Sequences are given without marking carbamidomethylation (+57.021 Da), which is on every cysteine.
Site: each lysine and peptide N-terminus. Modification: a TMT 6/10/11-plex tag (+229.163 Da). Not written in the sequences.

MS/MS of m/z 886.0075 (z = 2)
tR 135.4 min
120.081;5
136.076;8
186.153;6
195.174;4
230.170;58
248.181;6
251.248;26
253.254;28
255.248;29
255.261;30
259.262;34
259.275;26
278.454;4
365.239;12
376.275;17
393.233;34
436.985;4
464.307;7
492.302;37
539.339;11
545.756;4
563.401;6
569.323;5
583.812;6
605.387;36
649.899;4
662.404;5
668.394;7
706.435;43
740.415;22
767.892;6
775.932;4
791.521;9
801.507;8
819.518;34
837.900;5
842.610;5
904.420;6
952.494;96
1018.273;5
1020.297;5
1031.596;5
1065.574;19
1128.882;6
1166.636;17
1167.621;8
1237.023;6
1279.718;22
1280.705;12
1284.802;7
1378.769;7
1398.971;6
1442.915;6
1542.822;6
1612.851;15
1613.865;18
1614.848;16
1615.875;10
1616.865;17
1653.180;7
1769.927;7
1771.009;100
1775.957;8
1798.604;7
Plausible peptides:
  YVLTLPDSNYK (prob. 99%)
Calculated monoisotopic mass: 1769.9969 Da
Intensity explained: 59%
From protein: Spastic paraplegia 7 (MGAL_10B017210, A0A8B6HIH4)
Protein's organism: Mytilus galloprovincialis
Neutral mass: 1770.000 Da
Order not fixed by the main ion series: P6-D7, S8-N9
Fragment annotation: 376.275 y1 | 539.339 y2 | 740.415 y4 | 952.494 y6 | 1065.574 y7 | 1166.636 y8 | 583.812 y8++ | 1279.718 y9 | 1378.769 y10 | 393.233 b1 | 492.302 b2 | 605.387 b3 | 706.435 b4 | 819.518 b5 | 1031.596 b7 | 801.507 b5-H2O | 365.239 a1 | 464.307 a2 | 791.521 a5 | 1771.009 prec | 136.076 Y immonium | 230.170 whole tag

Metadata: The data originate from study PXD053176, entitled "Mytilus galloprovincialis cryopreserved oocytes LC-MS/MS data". This one is from Mytilus galloprovincialis. Sample details: material: oocytes; multiplexed conditions: seawater control, DMSO 1.5 M, ethylene glycol 1.5 M, each cryoprotectant with flash freezing or monitored slow freezing; fraction: 6. enzyme=trypsin. The instrument was LTQ Orbitrap Elite.